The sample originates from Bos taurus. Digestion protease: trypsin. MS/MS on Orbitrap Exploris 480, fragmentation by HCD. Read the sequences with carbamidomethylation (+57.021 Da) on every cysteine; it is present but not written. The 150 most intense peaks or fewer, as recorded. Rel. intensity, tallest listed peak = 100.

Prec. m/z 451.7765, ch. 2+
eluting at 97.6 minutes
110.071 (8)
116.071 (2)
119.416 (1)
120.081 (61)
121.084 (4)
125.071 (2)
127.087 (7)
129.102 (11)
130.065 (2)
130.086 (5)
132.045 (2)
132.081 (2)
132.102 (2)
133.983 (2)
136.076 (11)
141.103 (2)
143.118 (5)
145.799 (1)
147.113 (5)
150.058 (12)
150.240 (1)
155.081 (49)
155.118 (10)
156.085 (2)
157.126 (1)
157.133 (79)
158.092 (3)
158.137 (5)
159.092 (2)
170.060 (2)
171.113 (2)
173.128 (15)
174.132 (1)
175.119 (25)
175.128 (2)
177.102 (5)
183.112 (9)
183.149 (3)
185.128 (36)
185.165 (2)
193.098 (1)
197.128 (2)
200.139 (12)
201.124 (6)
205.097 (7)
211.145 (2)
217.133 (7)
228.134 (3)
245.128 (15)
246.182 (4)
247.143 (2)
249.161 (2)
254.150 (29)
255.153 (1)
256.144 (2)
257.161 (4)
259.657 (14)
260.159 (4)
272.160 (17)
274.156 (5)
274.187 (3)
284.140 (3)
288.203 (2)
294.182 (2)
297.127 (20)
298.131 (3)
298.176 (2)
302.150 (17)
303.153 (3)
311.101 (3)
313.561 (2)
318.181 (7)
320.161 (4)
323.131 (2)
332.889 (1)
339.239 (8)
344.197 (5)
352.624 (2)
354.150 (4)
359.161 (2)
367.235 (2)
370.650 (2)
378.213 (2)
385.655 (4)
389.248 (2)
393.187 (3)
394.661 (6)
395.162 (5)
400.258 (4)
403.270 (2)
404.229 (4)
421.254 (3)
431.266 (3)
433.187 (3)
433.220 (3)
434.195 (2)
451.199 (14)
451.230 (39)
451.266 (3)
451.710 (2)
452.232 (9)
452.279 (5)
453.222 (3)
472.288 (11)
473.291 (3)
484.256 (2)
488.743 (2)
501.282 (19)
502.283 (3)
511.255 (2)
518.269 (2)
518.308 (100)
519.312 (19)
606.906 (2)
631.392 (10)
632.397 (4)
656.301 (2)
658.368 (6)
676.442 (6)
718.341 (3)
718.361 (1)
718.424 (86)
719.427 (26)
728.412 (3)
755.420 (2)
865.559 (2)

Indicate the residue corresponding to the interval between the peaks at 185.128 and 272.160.
The gap amounts to 87.032; the matching residue is serine (S) at residue mass 87.032.

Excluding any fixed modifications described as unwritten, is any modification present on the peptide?
No, none.

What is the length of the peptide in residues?
The peptide has 8 residues.

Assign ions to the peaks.
imm. F = 120.081 | imm. F M+1 = 121.084 | a2 = 157.133 | y1-17 = 158.092 | a2 M+1 = 158.137 | int LS-28 = 173.128 | int LS-28 M+1 = 174.132 | y1 = 175.119 | int LS-18 = 183.112 | int IP-28 = 183.149 | b2 = 185.128 | int LS = 201.124 | int IP = 211.145 | int PF-28 = 217.133 | int PF = 245.128 | int FV = 247.143 | b3-18 = 254.150 | b3-18 M+1 = 255.153 | y2-17 = 257.161 | y4^2 = 259.657 | y4^2 M+1 = 260.159 | b3 = 272.160 | y2 = 274.187 | int SIP = 298.176 | int PFV = 344.197 | b4-18 = 367.235 | y3-17 = 404.229 | y3 = 421.254 | y4-17 = 501.282 | y4-17 M+1 = 502.283 | y4 = 518.308 | y4 M+1 = 519.312 | y5 = 631.392 | y5 M+1 = 632.397 | y6 = 718.424 | y6 M+1 = 719.427

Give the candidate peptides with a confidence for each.
ALSIPFVR, very strong, 99%

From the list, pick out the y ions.
y1, y2, y3, y4, y5 and y6.

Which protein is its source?
Trifunctional enzyme subunit alpha, mitochondrial (O62828), residues 282 to 289; the same sequence is also encoded elsewhere (other genes: 2).

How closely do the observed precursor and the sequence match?
Since the calculated m/z is 451.7765, the error works out to -0.1 ppm.